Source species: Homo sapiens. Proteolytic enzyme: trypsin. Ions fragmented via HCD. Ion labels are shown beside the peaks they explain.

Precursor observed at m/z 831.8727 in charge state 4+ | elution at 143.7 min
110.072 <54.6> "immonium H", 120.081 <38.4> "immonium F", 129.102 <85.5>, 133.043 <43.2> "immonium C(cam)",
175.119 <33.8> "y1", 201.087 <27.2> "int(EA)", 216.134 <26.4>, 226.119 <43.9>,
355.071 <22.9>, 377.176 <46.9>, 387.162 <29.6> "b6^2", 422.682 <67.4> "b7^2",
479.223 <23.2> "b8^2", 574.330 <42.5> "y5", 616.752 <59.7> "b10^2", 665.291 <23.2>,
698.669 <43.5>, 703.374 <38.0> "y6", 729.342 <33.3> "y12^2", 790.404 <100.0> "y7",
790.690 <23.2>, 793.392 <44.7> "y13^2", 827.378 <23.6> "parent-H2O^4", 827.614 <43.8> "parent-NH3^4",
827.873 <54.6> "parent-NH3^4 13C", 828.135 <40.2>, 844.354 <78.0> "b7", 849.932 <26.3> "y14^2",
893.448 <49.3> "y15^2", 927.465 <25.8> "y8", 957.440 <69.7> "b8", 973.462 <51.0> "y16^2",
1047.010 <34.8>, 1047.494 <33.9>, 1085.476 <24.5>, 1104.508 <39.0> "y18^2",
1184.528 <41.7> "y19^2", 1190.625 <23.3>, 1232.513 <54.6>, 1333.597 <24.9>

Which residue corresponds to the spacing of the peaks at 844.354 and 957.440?
The step is 113.086; leucine or isoleucine (L/I) has residue mass 113.084 and matches it.

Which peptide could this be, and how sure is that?
RHMSTC[+57.0215]ALC[+57.0215]DFC[+57.0215]SLKLEQC[+57.0215]HSEASLQR (confident, 99%)

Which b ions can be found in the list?
b6, b7, b8 and b10.